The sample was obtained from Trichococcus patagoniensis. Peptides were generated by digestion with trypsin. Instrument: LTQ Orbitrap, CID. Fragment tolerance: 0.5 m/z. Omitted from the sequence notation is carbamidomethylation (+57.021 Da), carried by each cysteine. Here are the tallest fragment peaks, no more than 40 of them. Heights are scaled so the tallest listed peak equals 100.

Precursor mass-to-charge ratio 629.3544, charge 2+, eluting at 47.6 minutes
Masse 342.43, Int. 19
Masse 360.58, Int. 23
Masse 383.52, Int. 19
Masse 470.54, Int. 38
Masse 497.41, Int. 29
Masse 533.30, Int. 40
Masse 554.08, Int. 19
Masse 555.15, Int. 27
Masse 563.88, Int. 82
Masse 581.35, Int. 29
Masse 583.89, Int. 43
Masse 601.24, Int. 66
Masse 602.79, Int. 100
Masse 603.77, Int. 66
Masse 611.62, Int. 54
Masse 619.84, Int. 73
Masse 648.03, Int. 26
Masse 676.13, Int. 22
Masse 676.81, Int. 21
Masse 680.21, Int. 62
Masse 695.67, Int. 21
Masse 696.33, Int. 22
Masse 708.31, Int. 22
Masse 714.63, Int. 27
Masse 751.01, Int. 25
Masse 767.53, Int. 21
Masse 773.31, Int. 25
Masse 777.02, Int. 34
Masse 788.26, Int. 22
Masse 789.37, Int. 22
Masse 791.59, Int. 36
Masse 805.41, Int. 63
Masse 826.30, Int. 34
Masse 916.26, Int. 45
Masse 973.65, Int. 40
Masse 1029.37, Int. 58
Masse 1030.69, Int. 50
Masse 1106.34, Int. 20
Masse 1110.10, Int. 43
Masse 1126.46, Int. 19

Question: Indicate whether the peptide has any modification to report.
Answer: No modification to report.

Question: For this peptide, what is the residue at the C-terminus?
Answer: K (lysine).

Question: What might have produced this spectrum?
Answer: {"MPLSDMLPIIK": "99%"}

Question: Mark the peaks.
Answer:
470.54 → y4
714.63 → y6
563.88 → y10++
342.43 → b3
555.15 → y10-H2O++

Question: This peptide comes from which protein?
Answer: Oxaloacetate decarboxylase alpha subunit (C8U37_103106, A0A2T5IPG9), residues 24 to 34.

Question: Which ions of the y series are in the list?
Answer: y4, y6 and y10.

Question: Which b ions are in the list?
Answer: b3.

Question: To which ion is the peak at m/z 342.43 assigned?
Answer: The signal at m/z 342.43 corresponds to b3, namely the first 3 residues (MPL), charge 1+.